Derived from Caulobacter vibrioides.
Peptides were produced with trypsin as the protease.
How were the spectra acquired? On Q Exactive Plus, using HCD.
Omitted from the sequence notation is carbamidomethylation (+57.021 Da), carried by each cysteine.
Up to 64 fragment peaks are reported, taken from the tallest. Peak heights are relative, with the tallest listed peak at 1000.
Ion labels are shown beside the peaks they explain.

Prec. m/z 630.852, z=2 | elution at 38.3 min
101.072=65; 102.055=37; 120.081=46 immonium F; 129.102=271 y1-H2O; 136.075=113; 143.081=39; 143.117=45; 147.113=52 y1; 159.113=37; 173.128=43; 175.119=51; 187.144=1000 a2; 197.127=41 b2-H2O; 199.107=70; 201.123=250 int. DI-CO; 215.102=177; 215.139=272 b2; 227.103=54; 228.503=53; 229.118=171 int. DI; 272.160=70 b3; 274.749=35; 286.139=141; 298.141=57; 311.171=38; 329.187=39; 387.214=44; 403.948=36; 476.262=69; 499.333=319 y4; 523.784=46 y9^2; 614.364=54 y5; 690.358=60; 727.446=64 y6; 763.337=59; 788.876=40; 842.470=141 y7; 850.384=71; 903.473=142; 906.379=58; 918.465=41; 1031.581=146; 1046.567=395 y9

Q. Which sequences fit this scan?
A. TIGFDIDPVRK
Certainty: 99%
Probably mixed in: VDAANVVDFGPR (2+, m/z 630.32): 175.119 is y1; 215.102 is b2; 286.139 is b3; 476.262 is y4; 690.358 is y6; 903.473 is y8